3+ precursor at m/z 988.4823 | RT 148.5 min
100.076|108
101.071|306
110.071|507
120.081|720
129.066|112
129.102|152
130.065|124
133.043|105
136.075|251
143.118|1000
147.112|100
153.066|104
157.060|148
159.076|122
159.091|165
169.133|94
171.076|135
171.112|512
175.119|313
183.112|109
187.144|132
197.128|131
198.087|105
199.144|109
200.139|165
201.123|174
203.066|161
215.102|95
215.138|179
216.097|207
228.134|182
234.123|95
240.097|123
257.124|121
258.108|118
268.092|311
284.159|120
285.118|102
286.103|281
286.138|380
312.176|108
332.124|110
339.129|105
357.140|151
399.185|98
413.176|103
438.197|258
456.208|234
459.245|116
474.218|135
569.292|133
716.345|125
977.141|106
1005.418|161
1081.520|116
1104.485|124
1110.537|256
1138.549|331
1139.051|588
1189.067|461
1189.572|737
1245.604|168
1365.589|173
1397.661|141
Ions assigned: 101.071 immonium Q, 110.071 immonium H, 120.081 immonium F, 133.043 immonium C(cam), 143.118 a2, 159.076 int. TG, 171.112 b2, 175.119 y1, 187.144 int. TI-CO, 197.128 int. TI-H2O, 198.087 int. SQ-H2O, 200.139 int. QV-CO, 203.066 int. DS, 215.102 int. VD, 215.138 int. TI, 216.097 int. SQ, 228.134 int. QV, 240.097 int. EQ-H2O, 257.124 int. QQ, 258.108 int. EQ, 286.138 b3, 312.176 y2, 456.208 b5-H2O, 459.245 y3, 474.218 b5, 569.292 b6-H2O, 716.345 y5, 1005.418 y7, 1081.520 y17^2, 1104.485 y8, 1138.549 y19^2, 1139.051 y19^2 iso1, 1189.067 y20^2, 1189.572 y20^2 iso1, 1245.604 y21^2, 1365.589 y10
Candidate: AVDSTITGGSQVQQLINFVC[+57.0215]EQEFHR
How sure: very high
Elemental formula: C127H199N37O43S
Calculated mass: 2962.4243 Da
Bonds covered: 13 of 25
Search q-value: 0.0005
Protein: AP-2 complex subunit alpha (bma-apa-2, A0A0H5S0G8)
Location: 762-787
Protein's organism: Brugia malayi
Precursor neutral mass: 2962.425 Da

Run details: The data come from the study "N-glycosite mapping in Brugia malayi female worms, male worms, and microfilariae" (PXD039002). The sample was taken from Brugia malayi. Sample conditions: material: microfilariae; time: microfilariae; treatment: PNGase F deglycosylation in 18O water; extract: total tryptic peptides (no enrichment). For digestion, trypsin was used. Measured on Q Exactive (HCD).